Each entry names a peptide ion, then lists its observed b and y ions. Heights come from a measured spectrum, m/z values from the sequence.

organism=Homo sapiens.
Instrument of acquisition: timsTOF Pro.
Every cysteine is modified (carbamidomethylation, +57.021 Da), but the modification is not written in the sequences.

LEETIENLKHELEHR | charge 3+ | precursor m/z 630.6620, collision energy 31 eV
312.18/502 [y2];372.18/456 [b3];
441.22/451 [y3];473.22/705 [b4];
554.30/477 [y4];588.32/1000 [y9++];
652.84/549 [y10++];683.35/850 [y5];
709.38/580 [y11++];759.90/363 [y12++];
820.41/238 [y6];824.43/363 [y13++];
829.39/383 [b7];888.95/466 [y14++];
948.50/332 [y7];1061.59/347 [y8]

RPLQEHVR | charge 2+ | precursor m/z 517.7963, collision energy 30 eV
495.30/251 [b4];624.35/1000 [b5];
761.41/489 [b6];781.43/744 [y6];
860.47/306 [b7];878.48/393 [y7]

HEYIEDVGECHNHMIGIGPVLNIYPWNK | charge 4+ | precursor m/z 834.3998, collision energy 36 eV
524.28/985 [y8++];543.26/526 [b4];
544.29/549 [y4];622.35/887 [y10++];
707.35/1000 [y5];787.33/444 [b6];
810.83/729 [b13++];820.44/368 [y6];
876.35/692 [b14++];886.39/361 [b7];
932.89/759 [b15++];934.48/752 [y7];
1017.94/617 [b17++];1046.45/790 [b18++];
1047.56/556 [y8];1094.98/729 [b19++];
1144.51/782 [b20++];1146.63/459 [y9];
1258.08/782 [b22++]

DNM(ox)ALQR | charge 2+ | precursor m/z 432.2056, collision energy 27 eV
230.08/835 [b2];303.18/640 [y2];
377.11/708 [b3];416.26/555 [y3];
448.15/591 [b4];487.30/1000 [y4];
634.33/396 [y5]

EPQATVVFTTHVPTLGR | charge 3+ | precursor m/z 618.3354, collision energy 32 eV
272.17/853 [y5++];446.27/993 [y4];
543.32/1000 [y5];564.81/897 [y10++];
614.35/574 [y11++];642.39/471 [y6];
663.88/596 [y12++];725.38/824 [b7];
749.92/625 [y14++];779.45/485 [y7];
862.48/544 [y16++];880.50/485 [y8];
981.55/640 [y9];1128.62/603 [y10]

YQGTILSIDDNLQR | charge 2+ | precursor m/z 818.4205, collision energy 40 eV
292.13/486 [b2];349.15/555 [b3];
450.20/268 [b4];530.30/500 [y4];
563.28/323 [b5];645.33/405 [y5];
676.37/609 [b6];760.36/309 [y6];
763.40/409 [b7];873.44/341 [y7];
876.48/232 [b8];960.47/1000 [y8];
1073.56/541 [y9];1186.64/382 [y10];
1344.71/114 [y12]

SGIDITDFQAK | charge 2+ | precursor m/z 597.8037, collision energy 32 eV
258.14/754 [b3];346.21/765 [y3];
373.17/285 [b4];493.28/447 [y4];
608.30/369 [y5];709.35/693 [y6];
822.44/1000 [y7];849.40/391 [b8];
937.46/374 [y8];1050.55/324 [y9];
1107.57/151 [y10]

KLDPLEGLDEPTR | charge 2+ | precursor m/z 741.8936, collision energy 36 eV
357.21/492 [b3];502.26/1000 [y4];
567.35/308 [b5];617.29/569 [y5];
696.39/485 [b6];730.37/446 [y6];
787.39/723 [y7];866.50/138 [b8];
916.44/592 [y8];981.53/423 [b9];
1126.57/685 [y10];1241.60/238 [y11];
1354.68/377 [y12]

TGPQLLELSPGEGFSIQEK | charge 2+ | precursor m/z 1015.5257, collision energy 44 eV
384.19/1000 [b4];404.21/734 [y3];
497.27/578 [b5];604.33/422 [y5];
610.36/609 [b6];739.40/602 [b7];
808.42/648 [y7];852.48/586 [b8];
939.51/680 [b9];994.48/289 [y9];
1091.54/602 [y10];1178.57/461 [y11];
1291.65/438 [y12];1420.70/70 [y13]